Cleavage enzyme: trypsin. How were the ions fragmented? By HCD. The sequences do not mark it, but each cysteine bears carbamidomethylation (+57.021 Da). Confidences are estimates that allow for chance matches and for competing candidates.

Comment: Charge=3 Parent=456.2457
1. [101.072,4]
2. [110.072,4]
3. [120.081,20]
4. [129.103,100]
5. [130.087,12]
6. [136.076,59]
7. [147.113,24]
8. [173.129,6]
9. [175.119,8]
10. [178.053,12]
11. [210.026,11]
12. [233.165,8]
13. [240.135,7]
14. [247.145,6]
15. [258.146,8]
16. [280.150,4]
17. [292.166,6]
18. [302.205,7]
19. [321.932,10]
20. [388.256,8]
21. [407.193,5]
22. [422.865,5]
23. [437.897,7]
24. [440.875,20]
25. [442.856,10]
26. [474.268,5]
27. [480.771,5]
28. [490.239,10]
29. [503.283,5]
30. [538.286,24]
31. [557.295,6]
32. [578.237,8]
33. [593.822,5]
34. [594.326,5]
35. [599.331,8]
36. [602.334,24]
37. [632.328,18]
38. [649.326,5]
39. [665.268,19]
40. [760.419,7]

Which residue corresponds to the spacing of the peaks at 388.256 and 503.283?
The interval measures 115.027 and matches aspartate (D), residue mass 115.027.

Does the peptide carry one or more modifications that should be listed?
None to report.

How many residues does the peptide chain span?
The peptide has 11 residues.

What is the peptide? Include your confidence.
YKDSLKEDIQK, 99%

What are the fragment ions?
147.113 is y1+ | 388.256 is y3+ | 503.283 is y4+ | 632.328 is y5+ | 760.419 is y6+ | 480.771 is y8++ | 538.286 is y9++ | 602.334 is y10++ | 292.166 is b2+ | 407.193 is b3+ | 490.239 is b8++ | 129.103 is y1-H2O+ | 130.087 is y1-NH3+ | 258.146 is y2-NH3+ | 593.822 is y10-NH3++ | 101.072 is imm(Q) | 136.076 is imm(Y) | 594.326 is y10-NH3++ 13C

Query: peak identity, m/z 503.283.
The m/z 503.283 peak is y4+, meaning the last 4 residues (DIQK), charge 1+.

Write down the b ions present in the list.
b2, b3 and b8.

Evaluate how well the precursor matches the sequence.
The error is +0.9 ppm relative to the theoretical m/z of 456.2453.

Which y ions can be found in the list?
y1, y3, y4, y5, y6, y8, y9 and y10.